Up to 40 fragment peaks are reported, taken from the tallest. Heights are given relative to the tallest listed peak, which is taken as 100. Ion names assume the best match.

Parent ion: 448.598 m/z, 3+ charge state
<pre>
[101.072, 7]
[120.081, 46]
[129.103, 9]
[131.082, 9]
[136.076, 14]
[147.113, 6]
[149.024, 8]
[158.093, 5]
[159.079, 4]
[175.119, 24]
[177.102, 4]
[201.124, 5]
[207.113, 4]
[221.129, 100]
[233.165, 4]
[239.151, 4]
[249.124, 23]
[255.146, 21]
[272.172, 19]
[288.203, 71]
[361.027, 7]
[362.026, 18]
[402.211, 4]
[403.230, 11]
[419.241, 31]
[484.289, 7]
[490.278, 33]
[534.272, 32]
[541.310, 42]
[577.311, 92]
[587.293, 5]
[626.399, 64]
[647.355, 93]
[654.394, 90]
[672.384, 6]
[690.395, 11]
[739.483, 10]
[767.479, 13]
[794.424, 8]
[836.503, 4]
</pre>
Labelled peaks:
| m/z | ion |
|---|---|
| 175.12 | y1+ +R |
| 272.17 | y2+ +P |
| 419.24 | y3+ +F |
| 490.28 | y4+ +A |
| 577.31 | y5+ +S |
| 690.40 | y6+ +L |
| 484.29 | b4+ |
| 541.31 | b5+ +G |
| 654.39 | b6+ +L |
| 767.48 | b7+ +L |
| 158.09 | y1-NH3+ |
| 255.15 | y2-NH3+ |
| 402.21 | y3-NH3+ |
| 672.38 | y6-H2O+ |
| 239.15 | b2-NH3+ |
| 836.50 | b8-H2O+ |
| 626.40 | a6+ |
| 739.48 | a7+ |
| 201.12 | int. LS |
| 120.08 | Imm-F |
Proposed sequence: VRVEGLLSAFPR (firm, 99%)
Elemental formula: C61H102N18O16
Calculated mass: 1342.7721 Da
Matched intensity: 55%
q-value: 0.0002
Source protein: Coatomer subunit delta (Tb08.5H5.420, Q57UJ7)
Residues: 27-38
Protein's organism: Trypanosoma brucei
Neutral mass: 1342.772 Da

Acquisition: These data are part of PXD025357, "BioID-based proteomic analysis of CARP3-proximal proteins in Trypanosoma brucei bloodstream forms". The sample comes from Trypanosoma brucei. Sample conditions: material: cells; time: bloodstream form. Enzyme: trypsin. Data were collected on Q Exactive. These are deconvoluted peaks, so an ion of higher charge, the precursor included, can appear at its 1+ m/z.